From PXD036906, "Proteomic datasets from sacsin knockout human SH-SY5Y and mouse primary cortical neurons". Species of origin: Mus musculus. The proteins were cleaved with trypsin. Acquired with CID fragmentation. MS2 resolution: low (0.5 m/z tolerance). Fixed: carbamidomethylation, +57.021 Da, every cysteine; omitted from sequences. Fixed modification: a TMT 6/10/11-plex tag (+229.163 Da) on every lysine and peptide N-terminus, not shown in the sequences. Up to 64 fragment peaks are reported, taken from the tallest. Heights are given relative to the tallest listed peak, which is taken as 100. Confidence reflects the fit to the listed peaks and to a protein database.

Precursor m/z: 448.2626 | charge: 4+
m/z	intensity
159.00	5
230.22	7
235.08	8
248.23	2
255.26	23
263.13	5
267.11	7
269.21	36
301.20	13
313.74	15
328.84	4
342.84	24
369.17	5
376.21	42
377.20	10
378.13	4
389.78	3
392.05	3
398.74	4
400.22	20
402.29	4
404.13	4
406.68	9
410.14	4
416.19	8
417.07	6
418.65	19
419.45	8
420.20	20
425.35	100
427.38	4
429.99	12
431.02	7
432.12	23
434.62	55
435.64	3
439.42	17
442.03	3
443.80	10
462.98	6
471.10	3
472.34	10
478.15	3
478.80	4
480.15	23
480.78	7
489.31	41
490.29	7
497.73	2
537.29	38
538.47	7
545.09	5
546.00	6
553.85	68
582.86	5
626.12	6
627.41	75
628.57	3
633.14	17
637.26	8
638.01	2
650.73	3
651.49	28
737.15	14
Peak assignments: y7²⁺ = 627.41, y6²⁺ = 553.85, b8³⁺ = 434.62, y1 = 376.21, y2 = 489.31, b3 = 537.29, b3²⁺ = 269.21, b8²⁺ = 651.49, b4²⁺ = 342.84, y5²⁺ = 480.15, b2 = 400.22, y7³⁺ = 418.65, y3²⁺ = 313.74, y1+i = 377.20, prec-H2O⁴⁺ = 443.80, y4²⁺ = 406.68, b5²⁺ = 416.19, y2+i = 490.29, b3+i = 538.47, imm. W = 159.00, b7²⁺ = 582.86
Suggested sequence: IGHFFFWHLK
How sure: 99%
Close rivals: none
Modifications: only the fixed ones; Calculated monoisotopic mass: 1789.0234 Da; Mass error: -1.2 ppm; Explained intensity: 58%; Bonds covered: 8 of 9; Source protein: Phosphatidylinositol 4,5-bisphosphate 3-kinase catalytic subunit alpha isoform (Pik3ca, P42337); Location: 663-672; Species: Mus musculus; Precursor neutral mass: 1789.021 Da; Order not shown by the fragments: I1-G2